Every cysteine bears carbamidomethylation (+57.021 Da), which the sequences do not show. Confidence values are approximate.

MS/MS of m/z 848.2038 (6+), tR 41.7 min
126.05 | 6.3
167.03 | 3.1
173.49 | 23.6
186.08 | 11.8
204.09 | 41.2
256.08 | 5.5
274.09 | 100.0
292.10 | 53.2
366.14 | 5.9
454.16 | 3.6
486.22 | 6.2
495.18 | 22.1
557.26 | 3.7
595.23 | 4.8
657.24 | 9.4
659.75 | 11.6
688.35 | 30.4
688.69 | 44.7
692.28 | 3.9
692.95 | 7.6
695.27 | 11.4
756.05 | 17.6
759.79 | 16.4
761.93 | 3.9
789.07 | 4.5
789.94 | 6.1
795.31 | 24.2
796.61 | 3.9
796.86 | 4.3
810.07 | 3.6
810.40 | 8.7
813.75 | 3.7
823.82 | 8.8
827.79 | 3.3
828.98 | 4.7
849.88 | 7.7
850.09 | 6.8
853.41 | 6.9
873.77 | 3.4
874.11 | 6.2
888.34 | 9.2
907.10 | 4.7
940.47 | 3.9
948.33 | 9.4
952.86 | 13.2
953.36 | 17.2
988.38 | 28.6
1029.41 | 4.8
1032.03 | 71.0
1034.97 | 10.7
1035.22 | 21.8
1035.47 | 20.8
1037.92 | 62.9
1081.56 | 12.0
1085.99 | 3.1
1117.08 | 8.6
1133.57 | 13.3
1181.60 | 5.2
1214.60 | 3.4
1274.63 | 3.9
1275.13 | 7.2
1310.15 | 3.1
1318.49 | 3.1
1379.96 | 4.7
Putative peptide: no confident match
Measured neutral mass: 5083.179 Da

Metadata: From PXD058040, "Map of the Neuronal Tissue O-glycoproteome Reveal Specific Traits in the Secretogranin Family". Sampled organism(s): Homo sapiens. Sample details: strain: SH-SY5Y; material: conditioned culture medium (secretome); genotype: wild type; medium: serum-free RPMI. Protein cleavage by trypsin. The peptide ions were fragmented by HCD; the mass spectrometer was Orbitrap Fusion.